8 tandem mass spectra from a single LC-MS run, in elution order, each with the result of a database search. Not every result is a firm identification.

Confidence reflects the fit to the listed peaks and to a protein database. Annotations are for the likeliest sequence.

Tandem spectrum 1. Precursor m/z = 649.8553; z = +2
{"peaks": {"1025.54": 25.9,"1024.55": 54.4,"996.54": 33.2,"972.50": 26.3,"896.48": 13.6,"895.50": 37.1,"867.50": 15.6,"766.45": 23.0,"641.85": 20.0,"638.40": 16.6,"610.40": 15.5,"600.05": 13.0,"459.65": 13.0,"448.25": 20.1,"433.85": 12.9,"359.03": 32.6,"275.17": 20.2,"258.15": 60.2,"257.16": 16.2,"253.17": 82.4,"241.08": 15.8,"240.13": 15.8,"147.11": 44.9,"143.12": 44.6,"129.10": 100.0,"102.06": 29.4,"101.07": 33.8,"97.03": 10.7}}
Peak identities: immonium Q 101.07, immonium E 102.06, y1-H2O 129.10, a1 143.12, y1 147.11, y2-H2O 257.16, y2-NH3 258.15, y2 275.17, b7++ 448.25, a5 610.40, b5 638.40, b6 766.45, a7 867.50, b7 895.50, y8 972.50, b8 1024.55
Peptide matches:
1. (+57.02)-LRPTLQEEQK, 0.65

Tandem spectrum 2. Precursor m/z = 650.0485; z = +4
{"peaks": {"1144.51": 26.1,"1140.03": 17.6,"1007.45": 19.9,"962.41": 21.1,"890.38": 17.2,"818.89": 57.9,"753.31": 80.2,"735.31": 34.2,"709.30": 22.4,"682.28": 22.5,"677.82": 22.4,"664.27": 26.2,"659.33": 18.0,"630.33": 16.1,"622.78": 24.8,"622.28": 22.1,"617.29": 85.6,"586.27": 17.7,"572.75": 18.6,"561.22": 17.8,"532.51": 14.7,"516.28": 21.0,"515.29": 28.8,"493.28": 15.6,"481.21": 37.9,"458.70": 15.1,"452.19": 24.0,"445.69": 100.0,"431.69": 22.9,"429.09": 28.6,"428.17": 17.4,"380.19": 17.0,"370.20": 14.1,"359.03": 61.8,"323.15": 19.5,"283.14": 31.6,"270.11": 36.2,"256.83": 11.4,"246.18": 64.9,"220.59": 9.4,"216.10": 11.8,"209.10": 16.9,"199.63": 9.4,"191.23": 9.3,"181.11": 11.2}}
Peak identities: y3++ 181.11, internal AH 209.10, y2 246.18, internal PGD 270.11, internal PGQ 283.14, b2 323.15, internal PGQP 380.19, b7++ 445.69, b3 452.19, b8++ 481.21, y5 515.29, y11++ 572.75, b11++ 622.28, b11++ 13C 622.78, internal PGQPLH 630.33, y7 659.33, b5-H2O 664.27, y13++ 677.82, b5 682.28, b6-H2O 735.31, b6 753.31, y16++ 818.89, b7 890.38, y10 1007.45, y11 1144.51
Peptide matches:
1. (+57.02)-HQEETAHAPGQPLHC(+57.02)STGSPGDVK, 0.50
2. H(+57.02)QEETAHAPGQPLHC(+57.02)STGSPGDVK, 0.20

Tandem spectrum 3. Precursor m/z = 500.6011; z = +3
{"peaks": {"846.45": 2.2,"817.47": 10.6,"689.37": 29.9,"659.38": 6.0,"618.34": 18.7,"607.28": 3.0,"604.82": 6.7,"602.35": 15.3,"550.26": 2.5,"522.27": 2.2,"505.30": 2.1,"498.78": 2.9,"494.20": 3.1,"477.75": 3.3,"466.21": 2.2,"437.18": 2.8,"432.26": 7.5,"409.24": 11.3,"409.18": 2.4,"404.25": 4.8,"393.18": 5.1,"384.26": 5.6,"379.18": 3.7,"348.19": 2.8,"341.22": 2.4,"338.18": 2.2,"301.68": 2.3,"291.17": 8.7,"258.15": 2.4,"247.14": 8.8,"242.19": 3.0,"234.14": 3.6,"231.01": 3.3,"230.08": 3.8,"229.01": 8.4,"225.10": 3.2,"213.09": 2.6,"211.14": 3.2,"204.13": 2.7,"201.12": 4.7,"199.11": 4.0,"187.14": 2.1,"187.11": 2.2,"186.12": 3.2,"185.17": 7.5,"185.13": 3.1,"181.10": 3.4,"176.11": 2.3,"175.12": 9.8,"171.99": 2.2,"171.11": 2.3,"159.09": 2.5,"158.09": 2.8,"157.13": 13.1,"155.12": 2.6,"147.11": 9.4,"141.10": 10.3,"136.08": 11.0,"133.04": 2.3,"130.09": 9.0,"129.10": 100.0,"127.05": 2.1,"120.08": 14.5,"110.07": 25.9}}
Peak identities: immonium H 110.07, y1-H2O 129.10, y1-NH3 130.09, immonium Y 136.08, y1 147.11, y2 234.14, internal LGS 258.15, y3 291.17, y6++ 301.68, b6++ 393.18, y4 404.25, internal PDSH(+57.02) 494.20, y9++ 498.78, y5 505.30, y6 602.35, y11++ 604.82, internal PDSH(+57.02)L 607.28
Peptide matches:
1. KYPDSH(+57.02)LPTLGSK, 0.75

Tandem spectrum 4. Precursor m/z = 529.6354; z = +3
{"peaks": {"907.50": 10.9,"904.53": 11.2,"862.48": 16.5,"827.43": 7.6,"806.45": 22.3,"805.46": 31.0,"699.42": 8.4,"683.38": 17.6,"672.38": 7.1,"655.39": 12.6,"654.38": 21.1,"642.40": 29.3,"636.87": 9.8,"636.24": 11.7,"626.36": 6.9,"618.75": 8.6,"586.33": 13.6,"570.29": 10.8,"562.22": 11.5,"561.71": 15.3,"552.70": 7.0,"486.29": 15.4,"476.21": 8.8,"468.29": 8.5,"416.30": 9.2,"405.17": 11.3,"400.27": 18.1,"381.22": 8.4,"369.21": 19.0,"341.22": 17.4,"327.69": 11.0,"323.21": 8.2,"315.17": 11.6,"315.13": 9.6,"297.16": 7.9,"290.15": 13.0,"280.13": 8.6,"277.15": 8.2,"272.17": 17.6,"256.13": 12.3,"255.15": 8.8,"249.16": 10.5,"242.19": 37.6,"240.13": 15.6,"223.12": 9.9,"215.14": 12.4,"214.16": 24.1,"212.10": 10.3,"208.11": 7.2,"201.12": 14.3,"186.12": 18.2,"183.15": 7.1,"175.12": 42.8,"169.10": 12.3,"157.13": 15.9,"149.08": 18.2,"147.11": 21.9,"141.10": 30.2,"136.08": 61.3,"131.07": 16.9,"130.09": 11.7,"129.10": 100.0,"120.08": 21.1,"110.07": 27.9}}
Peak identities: immonium Y 136.08, b2-H2O++ 149.08, y1 175.12, b1 186.12, y2-NH3 255.15, internal PGT 256.13, y2 272.17, b2-H2O 297.16, b2 315.17, internal PGTL 369.21, y3 400.27, internal IEKP 468.29, b5 570.29, y11++ 636.87, y5 642.40, b6 683.38, y6 805.46, y7 904.53
Peptide matches:
1. (+57.02)-KEPGTLVYIEKPR, 0.50
2. K(+57.02)EPGTLVYIEKPR, 0.15
3. KE(+57.02)PGTLVYIEKPR, 0.10

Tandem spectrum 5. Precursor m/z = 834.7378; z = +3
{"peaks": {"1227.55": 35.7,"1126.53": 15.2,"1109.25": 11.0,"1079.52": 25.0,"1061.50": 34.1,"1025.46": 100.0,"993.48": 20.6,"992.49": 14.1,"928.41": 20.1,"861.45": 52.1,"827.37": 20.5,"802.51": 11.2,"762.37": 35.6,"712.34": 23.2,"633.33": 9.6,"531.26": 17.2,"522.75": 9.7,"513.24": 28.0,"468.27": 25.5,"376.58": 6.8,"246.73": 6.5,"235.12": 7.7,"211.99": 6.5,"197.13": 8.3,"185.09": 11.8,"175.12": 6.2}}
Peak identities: y1 175.12, internal SP 185.09, b2 197.13, y4 468.27, y9++ 513.24, b9-H2O++ 531.26, b5 633.33, y6 712.34, b6 762.37, y7 827.37, b7 861.45, y8 928.41, b8 992.49, y9 1025.46, b9-H2O 1061.50, b9 1079.52, y10 1126.53, y11 1227.55
Peptide matches:
1. VPH(+57.02)LEEVMSPVTTPTDEDVGHR, 0.30
2. (+57.02)-VPHLEEVMSPVTTPTDEDVGHR, 0.25
3. VPHLE(+57.02)EVMSPVTTPTDEDVGHR, 0.10

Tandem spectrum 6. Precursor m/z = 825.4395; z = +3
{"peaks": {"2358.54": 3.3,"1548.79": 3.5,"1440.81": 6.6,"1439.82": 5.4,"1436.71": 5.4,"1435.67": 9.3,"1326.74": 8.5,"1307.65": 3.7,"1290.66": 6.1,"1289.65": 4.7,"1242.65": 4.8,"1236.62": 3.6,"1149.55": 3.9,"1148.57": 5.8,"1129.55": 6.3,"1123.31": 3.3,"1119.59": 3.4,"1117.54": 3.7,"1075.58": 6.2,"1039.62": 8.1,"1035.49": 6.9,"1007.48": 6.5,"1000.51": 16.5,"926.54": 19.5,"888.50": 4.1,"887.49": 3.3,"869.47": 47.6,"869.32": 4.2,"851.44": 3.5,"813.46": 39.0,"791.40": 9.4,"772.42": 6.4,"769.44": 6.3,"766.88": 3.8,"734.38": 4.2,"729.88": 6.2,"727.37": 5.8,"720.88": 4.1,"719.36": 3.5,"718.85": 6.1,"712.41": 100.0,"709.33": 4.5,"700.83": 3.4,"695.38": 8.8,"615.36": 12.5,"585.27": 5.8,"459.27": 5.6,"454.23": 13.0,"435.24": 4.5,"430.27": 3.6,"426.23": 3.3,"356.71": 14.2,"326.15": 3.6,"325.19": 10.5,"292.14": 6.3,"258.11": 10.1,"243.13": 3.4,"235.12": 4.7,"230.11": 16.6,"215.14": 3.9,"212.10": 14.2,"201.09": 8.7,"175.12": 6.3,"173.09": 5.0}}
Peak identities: internal AE-CO 173.09, y1 175.12, internal AE 201.09, internal LT 215.14, a2 230.11, internal PH 235.12, internal EL 243.13, b2 258.11, y7++ 356.71, y4 459.27, y6 615.36, y7-NH3 695.38, b13-H2O++ 709.33, y7 712.41, y8 813.46, y9 926.54, a9 1007.48, b9 1035.49, y10 1039.62, b10 1148.57, y13 1326.74, b13 1435.67, y14 1439.82, y14 13C 1440.81
Peptide matches:
1. (+57.02)-AETQSQPHVLSAELLTPGVQGVR, 0.30
2. AETQSQPH(+57.02)VLSAELLTPGVQGVR, 0.05

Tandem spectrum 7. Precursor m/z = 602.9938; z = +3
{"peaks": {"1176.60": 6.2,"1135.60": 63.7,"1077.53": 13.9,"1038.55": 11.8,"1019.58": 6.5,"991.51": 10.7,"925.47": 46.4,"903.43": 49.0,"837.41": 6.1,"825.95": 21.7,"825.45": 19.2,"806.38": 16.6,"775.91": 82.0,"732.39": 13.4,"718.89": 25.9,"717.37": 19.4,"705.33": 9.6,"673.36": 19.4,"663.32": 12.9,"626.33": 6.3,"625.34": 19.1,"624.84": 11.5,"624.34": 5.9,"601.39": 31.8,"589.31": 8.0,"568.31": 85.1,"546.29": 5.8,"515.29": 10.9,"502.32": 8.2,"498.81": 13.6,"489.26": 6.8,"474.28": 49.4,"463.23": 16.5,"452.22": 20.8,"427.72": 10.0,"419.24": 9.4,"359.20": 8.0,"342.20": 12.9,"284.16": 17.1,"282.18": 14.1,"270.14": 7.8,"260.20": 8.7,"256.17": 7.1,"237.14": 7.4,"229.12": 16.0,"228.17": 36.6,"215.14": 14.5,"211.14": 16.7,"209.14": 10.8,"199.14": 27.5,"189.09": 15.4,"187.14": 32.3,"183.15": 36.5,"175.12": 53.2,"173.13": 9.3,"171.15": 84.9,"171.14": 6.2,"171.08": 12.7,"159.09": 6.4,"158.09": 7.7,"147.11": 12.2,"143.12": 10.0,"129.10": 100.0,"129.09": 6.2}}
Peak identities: nothing assigned
Peptide matches: no reliable match

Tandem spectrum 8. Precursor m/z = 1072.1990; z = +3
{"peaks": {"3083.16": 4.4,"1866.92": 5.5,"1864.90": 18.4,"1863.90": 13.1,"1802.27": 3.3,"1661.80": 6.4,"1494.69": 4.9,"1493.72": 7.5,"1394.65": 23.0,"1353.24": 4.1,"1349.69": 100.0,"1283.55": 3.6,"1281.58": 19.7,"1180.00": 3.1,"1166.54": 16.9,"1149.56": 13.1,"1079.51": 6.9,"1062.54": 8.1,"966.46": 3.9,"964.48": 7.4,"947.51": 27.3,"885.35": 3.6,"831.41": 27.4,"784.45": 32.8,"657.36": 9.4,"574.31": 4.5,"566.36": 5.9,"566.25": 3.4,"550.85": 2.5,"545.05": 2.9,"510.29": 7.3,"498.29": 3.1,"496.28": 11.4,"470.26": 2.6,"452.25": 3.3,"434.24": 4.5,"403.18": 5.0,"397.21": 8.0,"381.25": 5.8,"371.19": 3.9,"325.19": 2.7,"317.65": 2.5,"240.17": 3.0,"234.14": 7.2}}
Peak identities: nothing assigned
Peptide matches: unidentified

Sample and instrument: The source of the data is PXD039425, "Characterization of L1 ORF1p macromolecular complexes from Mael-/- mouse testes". Biological source: Mus musculus. Sample conditions: strain: C57BL/6; material: testis extract; genotype: Mael knockout; time: 3 months of age; treatment: anti-ORF1p immunoprecipitation; extract: 300 mM KCl wash; rnase treatment: none. Protease for the digest: trypsin. Mass spectrometer Q Exactive, fragmentation HCD.